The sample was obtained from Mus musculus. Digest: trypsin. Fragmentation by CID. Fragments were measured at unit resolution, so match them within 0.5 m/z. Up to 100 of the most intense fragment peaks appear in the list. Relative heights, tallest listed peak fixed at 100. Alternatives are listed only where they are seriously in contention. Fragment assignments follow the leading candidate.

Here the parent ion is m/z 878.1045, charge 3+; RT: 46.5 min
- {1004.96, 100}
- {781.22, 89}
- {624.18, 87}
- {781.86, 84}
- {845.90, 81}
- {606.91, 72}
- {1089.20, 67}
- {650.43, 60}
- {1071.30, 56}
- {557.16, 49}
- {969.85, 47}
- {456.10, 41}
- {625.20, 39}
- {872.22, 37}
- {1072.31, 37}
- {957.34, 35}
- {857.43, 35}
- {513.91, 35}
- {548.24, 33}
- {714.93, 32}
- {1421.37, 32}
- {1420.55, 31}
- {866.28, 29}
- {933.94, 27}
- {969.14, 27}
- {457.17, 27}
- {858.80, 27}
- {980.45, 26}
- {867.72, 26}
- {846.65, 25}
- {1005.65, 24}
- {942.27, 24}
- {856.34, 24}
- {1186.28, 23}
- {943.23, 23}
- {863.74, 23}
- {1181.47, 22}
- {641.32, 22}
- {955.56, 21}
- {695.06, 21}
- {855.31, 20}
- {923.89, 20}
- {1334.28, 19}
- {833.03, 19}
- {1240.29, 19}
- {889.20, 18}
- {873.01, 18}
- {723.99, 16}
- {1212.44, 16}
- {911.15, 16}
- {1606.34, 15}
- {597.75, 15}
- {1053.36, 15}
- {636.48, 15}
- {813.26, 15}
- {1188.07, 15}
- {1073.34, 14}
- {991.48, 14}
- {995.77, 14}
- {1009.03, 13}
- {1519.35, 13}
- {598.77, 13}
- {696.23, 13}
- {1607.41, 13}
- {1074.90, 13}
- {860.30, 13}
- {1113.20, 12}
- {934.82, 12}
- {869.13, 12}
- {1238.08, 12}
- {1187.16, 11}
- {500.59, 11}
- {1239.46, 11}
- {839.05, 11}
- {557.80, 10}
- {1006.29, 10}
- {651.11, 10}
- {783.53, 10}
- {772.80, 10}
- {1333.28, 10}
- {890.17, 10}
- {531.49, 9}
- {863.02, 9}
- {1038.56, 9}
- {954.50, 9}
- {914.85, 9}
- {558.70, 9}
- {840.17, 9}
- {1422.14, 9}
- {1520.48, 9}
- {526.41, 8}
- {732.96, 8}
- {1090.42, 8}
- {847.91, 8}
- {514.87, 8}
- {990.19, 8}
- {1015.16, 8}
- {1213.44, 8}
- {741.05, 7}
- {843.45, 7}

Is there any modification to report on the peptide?
Yep: a TMT 6/10/11-plex tag on the N-terminus and carbamidomethylation on C15.

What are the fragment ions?
y4 = 456.10, y6 = 624.18, y7 = 695.06, y8 = 855.31, y9 = 942.27, y10 = 1071.30, y11 = 1186.28, y12 = 1333.28, y13 = 1420.55, y16++ = 860.30, b7++ = 513.91, b8++ = 557.16, b9 = 1212.44, b9++ = 606.91, b10++ = 650.43, b11++ = 723.99, b12++ = 781.22, b13++ = 845.90, b15++ = 969.85, b16++ = 1004.96, b18++ = 1089.20, b11-H2O++ = 714.93, b17++ or y10-H2O = 1053.36, parent-H2O+++ = 872.22, y6 M+1 = 625.20, y10 M+1 = 1072.31, y11 M+1 = 1187.16, b9 M+1 = 1213.44, y13 M+1 = 1421.37

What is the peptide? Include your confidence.
[TMT6plex]-RSPNTQLSVSFDESC[Carbamidomethyl]APAPSPR
Confidence in the match: 99%

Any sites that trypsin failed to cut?
The missed-cleavage count is 1, with no cut after R1.